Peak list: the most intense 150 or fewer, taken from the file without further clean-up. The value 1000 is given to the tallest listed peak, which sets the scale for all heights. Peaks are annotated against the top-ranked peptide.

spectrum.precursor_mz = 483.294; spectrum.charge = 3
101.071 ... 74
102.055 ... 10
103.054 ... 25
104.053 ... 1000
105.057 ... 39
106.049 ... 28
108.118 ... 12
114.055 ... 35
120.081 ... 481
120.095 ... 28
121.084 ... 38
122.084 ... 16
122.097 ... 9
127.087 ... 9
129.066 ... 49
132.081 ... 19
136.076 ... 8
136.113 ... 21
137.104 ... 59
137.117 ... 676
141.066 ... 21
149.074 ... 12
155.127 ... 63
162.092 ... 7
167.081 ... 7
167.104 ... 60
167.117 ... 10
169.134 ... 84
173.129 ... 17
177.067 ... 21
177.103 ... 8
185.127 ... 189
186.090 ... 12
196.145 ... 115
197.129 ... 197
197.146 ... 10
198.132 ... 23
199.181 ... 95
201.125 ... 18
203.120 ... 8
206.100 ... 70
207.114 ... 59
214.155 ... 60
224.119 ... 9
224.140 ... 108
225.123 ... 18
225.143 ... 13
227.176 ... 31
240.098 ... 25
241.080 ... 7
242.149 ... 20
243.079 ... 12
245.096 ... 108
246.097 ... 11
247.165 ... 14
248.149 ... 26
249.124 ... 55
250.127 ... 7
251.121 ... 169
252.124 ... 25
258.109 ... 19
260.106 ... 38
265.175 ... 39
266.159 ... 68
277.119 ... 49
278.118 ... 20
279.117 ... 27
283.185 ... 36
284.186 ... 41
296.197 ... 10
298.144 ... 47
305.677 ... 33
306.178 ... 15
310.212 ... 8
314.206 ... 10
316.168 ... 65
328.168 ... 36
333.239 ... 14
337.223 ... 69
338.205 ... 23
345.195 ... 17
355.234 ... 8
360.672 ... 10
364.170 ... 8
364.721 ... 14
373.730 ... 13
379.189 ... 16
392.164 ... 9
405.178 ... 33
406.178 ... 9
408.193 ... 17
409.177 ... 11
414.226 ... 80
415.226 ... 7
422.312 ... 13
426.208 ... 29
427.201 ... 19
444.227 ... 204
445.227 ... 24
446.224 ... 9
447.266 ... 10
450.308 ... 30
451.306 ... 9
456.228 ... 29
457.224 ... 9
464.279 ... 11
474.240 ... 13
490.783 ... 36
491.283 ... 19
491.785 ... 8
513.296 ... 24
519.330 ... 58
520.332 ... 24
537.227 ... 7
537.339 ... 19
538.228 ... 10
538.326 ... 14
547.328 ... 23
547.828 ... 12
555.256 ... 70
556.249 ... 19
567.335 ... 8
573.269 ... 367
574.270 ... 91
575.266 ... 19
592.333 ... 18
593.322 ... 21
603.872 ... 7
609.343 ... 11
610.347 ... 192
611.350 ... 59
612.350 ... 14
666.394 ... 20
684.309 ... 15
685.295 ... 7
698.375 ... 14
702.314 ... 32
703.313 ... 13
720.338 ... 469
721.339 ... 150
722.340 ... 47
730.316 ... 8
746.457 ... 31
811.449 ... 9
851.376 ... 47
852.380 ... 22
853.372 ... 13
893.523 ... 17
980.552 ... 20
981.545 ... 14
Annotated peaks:
- y1, 155.127
- y2, 283.185
- y3, 414.226
- y4, 513.296
- y5, 610.347
- y5^2+, 305.677
- y6, 746.457
- y6^2+, 373.730
- y7, 893.523
- y7^2+, 447.266
- y8, 980.552
- y8^2+, 490.783
- y9^2+, 547.328
- y10^2+, 603.872
- b2, 242.149
- b3, 355.234
- y1-H2O, 137.117
- y2-H2O, 265.175
- y2-NH3, 266.159
- y5-NH3, 593.322
- b2-H2O, 224.140
- b2-NH3, 225.123
- b3-H2O, 337.223
- b3-NH3, 338.205
- b4-H2O, 450.308
- b5-H2O, 537.339
- b5-NH3, 538.326
- a1, 101.071
- a2, 214.155
- LLS-H2O internal, 296.197
- LLS internal, 314.206
- PVM internal, 328.168
- K[Label:13C(6)15N(2)]PV internal, 333.239
- PVMQ internal, 456.228
- K[Label:13C(6)15N(2)]PVM internal, 464.279
- Imm-M, 104.053
- Imm-F, 120.081
- Imm-M iso1, 105.057
- Imm-F iso1, 121.084
- b2-H2O iso1, 225.143
- y5^2+ iso1, 306.178
- y3 iso1, 415.226
- y8^2+ iso1, 491.283
- y8^2+ iso2, 491.785
- y9^2+ iso1, 547.828
- y5 iso1, 611.350
- y5 iso2, 612.350
Call: QLLLSFK[Label:13C(6)15N(2)]PVMQK[Label:13C(6)15N(2)]
Conf.: 0.99
Alternatives: none close
Mods: a heavy SILAC label on K7 and a heavy SILAC label on K12
Elemental formula: C55[13C]12H114N12[15N]4O16S
Calculated monoisotopic mass: 1446.8603 Da
Bond coverage: 10 of 11
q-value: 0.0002
Species: Homo sapiens
Precursor neutral mass: 1446.860 Da
Order not shown by the fragments: Q1-L2

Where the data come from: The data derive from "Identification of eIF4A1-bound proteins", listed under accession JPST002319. This one is from Homo sapiens. The sample: strain: HEK293; material: cells; extract: streptavidin pulldown; silac mix: light naive cells vs heavy SBP-tagged eIF4A1-expressing cells. Cleaved with trypsin. Instrument used: Q Exactive.